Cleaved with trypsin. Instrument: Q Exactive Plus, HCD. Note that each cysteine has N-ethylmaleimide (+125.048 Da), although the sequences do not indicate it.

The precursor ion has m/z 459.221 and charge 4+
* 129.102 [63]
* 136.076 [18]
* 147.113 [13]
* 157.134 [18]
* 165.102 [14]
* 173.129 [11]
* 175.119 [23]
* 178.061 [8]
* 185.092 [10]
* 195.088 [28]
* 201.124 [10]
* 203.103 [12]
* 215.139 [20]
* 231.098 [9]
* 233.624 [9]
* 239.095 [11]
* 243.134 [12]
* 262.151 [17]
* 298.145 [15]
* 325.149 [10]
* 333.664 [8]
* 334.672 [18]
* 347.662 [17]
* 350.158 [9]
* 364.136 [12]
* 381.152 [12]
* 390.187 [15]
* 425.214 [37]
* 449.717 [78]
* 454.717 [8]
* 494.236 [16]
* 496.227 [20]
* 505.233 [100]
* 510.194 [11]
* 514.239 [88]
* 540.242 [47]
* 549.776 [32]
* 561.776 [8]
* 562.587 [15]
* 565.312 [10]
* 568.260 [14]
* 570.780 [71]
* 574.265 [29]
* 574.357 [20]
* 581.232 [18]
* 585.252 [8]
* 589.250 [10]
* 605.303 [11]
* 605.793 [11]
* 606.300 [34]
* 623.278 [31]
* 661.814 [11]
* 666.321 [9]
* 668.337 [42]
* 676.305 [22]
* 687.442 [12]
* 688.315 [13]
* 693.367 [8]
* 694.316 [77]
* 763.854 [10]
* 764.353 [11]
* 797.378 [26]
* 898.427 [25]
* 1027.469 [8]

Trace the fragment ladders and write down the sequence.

The precursor sits at m/z 459.221 with charge 4+, so the neutral mass is 1832.855 Da.

Reading from the C-terminal end, the y series starts at water plus a proton (19.018):
y1 175.119: +156.101 = R
y2 262.151: +87.032 = S
y3 425.214: +163.063 = Y
y4 540.242: +115.028 = D
y5 668.337: +128.095 = K
y6 797.378: +129.041 = E
y7 898.427: +101.049 = T
y8 1027.469: +129.042 = E
Mass difference, last y ion to MH+: 806.39 = a stretch that the mass alone does not identify

From the N-terminus, the b series, with one proton (1.007) as its origin:
b? 494.236: +493.229 = a stretch that the mass alone does not identify
b? 623.278: +129.042 = E
b? 694.316: +71.038 = A

From b 694.316, y 1027.469 and the neutral mass: 113.08 = L/I

From these steps alone: (493.229 Da)EALETEKDYSR. Mass does not tell L from I, so L stands for either.

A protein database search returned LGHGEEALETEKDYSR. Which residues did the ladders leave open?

LGHGE weighs 493.228, for the gap of 493.229.
Peptide mass: 1832.854 Da (calculated).

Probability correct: 0.99
Assignments: 505.233 = y8-H2O++ | 514.239 = y8++ | 449.717 = y7++ | 694.316 = b7 | 570.780 = y9++ | 540.242 = y4 | 668.337 = y5 | 425.214 = y3 | 606.300 = y10++ | 623.278 = b6 | 574.265 = y15+++ | 195.088 = internal GH | 797.378 = y6 | 898.427 = y7 | 175.119 = y1 | 676.305 = b7-H2O | 215.139 = internal LE-CO | 334.672 = y5++ | 136.076 = immonium Y | 262.151 = y2 | 347.662 = b7++ | 494.236 = b5 | 390.187 = y6-H2O++ | 243.134 = internal LE | 381.152 = internal GHGE | 203.103 = internal ET-CO | 661.814 = y11-H2O++ | 764.353 = y13++ 13C | 763.854 = y13++ | 231.098 = internal ET | 666.321 = a7 | 1027.469 = y8 | 454.717 = precursor-H2O++++ | 561.776 = y9-H2O++